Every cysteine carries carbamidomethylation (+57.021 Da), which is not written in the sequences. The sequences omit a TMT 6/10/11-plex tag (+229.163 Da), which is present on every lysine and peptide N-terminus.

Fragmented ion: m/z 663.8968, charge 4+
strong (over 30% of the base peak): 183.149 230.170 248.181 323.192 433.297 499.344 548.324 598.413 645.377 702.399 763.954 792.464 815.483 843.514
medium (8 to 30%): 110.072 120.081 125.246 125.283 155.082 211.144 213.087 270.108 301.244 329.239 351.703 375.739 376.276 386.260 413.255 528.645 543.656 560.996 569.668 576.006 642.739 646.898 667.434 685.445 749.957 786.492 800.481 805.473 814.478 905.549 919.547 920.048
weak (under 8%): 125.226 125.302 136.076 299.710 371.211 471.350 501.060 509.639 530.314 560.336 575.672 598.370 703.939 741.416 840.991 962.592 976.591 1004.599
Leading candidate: VGLVSTGPPVRPHTPILGPDGK
Certainty: 99%
Modified residues: only the fixed ones; Chemical formula: C115[13C]8H204N30[15N]2O32; Theoretical neutral mass: 2651.5529 Da; Mass error: +2.0 ppm; Cleavages seen: 17 of 21; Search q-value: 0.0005; Protein: Aminomethyltransferase (amt, A0A8C5FTS6); Location: 334-355; Organism: Gadus morhua; Measured neutral mass: 2651.558 Da; Residues whose order the peaks leave open: P8-R11, P12-H13
Peak assignments: 376.276 y1, 433.297 y2, 548.324 y3, 645.377 y4, 323.192 y4^2, 702.399 y5, 351.703 y5^2, 815.483 y6, 329.239 b1, 386.260 b2, 499.344 b3, 598.413 b4, 685.445 b5, 786.492 b6, 843.514 b7, 646.898 b11^2, 763.954 b13^2, 509.639 b13^3, 814.478 b14^2, 575.672 b15^3, 919.547 b16^2, 1004.599 b18^2, 530.314 y3-18, 667.434 b5-18, 805.473 b14-18^2, 301.244 a1, 471.350 a3, 155.082 int(GP), 183.149 int(PI-28), 211.144 int(PI), 213.087 int(PD), 270.108 int(GPD), 110.072 imm(H), 230.170 intact tag, 576.006 b15^3 M+1, 920.048 b16^2 M+1

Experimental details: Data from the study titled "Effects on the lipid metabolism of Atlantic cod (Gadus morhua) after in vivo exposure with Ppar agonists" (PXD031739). The material is from Gadus morhua. Sample conditions: material: liver. Cleaved with trypsin. Fragmentation was carried out by HCD, with Q Exactive as the instrument.